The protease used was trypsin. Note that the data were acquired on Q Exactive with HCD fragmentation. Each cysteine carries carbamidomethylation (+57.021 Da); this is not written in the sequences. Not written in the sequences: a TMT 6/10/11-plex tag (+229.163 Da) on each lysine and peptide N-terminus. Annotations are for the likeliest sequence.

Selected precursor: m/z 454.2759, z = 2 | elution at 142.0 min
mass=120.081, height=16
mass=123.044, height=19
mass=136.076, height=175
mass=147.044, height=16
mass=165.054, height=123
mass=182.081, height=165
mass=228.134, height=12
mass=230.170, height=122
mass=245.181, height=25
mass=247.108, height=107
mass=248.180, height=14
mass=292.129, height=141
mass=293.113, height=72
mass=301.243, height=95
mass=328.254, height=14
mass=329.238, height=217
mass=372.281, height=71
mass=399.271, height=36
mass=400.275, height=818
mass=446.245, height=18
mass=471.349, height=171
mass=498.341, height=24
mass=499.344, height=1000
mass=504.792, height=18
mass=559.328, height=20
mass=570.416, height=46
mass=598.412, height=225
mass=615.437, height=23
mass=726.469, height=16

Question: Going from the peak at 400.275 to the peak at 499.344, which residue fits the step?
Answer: Delta = 99.069; match: valine (V) (residue mass 99.068).

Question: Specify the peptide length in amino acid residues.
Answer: The peptide has 7 residues.

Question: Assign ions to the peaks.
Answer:
m/z 182.08: y1 +Y
m/z 329.24: b1 +V
m/z 400.28: b2 +A
m/z 499.34: b3 +V
m/z 598.41: b4 +V
m/z 726.47: b6 +AG
m/z 292.13: y3-H2O
m/z 301.24: a1
m/z 372.28: a2
m/z 471.35: a3
m/z 570.42: a4
m/z 228.13: int. VAG
m/z 136.08: imm Y
m/z 230.17: whole tag

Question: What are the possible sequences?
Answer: VAVVAGY
Conf.: 0.95

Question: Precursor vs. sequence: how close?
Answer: m/z (calc) = 454.2762; error = -0.6 ppm.

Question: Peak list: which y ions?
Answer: y1.

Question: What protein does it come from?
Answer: Adenosylhomocysteinase (AHCY, P23526), residues 215 to 221.

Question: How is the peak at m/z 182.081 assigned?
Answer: The signal at m/z 182.081 corresponds to y1, namely the last residue (Y), charge 1+.